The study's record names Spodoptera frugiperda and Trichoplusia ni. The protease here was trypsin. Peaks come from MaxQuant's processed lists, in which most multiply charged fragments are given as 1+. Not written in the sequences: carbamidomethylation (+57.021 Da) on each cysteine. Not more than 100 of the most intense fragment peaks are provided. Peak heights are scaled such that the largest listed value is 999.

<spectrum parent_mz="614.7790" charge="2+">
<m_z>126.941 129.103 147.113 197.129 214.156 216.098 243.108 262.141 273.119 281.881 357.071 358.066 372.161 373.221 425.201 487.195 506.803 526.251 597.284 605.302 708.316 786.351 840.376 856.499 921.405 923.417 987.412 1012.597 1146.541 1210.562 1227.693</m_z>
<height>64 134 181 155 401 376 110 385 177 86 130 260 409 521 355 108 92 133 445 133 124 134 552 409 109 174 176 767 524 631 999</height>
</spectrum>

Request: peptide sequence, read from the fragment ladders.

Precursor m/z 614.7790, charge 2+, neutral mass 1227.543 Da.

y ions: C-terminus first, starting mass water plus a proton (19.018):
y1 147.113: +128.095 = K
y2 262.141: +115.028 = D
y3 425.201: +163.060 = Y
y4 526.251: +101.050 = T
y5 597.284: +71.033 = A
y7 840.376: +243.092 = a mass that would fit D + Q, or E + N, or G + W
y8 987.412: +147.036 = M(+15.99)
Step from the final y ion to the whole peptide (MH+): 241.14 = a mass that would fit L/I + Q

The steps fix <241.14>M(+15.99)<243.092>ATYDK, where a mass stands for residues that they leave open.

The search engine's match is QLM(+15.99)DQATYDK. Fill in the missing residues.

Gap 241.14 -> QL (241.143)
Gap 243.092 -> DQ (243.086)
Whole peptide: calculated 1227.544 Da, measured 1227.543.

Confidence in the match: 99%
Assigned peaks: 147.113 y1; 262.141 y2; 425.201 y3; 526.251 y4; 597.284 y5; 840.376 y7; 987.412 y8; 129.103 y1-H2O; 708.316 y6-NH3; 923.417 y8-CH4SO; 372.161 b3-NH3; 786.351 b7-H2O; 214.156 a2